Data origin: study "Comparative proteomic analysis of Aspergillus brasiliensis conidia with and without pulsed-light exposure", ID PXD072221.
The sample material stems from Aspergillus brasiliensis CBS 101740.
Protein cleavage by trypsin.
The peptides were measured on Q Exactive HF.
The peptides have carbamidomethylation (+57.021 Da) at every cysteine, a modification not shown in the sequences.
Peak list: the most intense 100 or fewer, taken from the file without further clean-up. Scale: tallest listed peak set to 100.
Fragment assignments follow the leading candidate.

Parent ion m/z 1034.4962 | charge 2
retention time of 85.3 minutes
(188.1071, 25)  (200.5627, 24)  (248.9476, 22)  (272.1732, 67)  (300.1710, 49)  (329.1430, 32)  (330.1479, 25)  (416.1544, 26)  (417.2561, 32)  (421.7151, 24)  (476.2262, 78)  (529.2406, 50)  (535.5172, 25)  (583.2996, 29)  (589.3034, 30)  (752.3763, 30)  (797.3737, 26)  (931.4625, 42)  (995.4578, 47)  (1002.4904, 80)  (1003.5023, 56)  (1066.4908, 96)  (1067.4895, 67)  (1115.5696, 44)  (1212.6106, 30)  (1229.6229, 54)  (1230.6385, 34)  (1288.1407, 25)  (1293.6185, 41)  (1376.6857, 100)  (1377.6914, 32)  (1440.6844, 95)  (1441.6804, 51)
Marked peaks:
  272.1732 y2+
  300.1710 b2+
  329.1430 int NDV
  416.1544 int WND
  476.2262 y4+
  529.2406 b4+
  589.3034 y5+
  752.3763 y6+
  931.4625 y8-CH4SO+
  995.4578 y8+
  1002.4904 b8+
  1003.5023 b8+ isotope
  1066.4908 y9+
  1067.4895 y9+ isotope
  1229.6229 y11-CH4SO+
  1293.6185 y11+
  1376.6857 y12-CH4SO+
  1377.6914 y12-CH4SO+ isotope
  1440.6844 y12+
  1441.6804 y12+ isotope
Peptide: LWNDVFNLAQDYIGM[Oxidation]PR, probability 90%
Backbone bonds with an ion: 10 of 16 | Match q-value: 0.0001 | Species: Aspergillus brasiliensis | Order not fixed by the main ion series: L1-W2, N3-D4, N7-L8, Q10-D11, G14-M15, P16-R17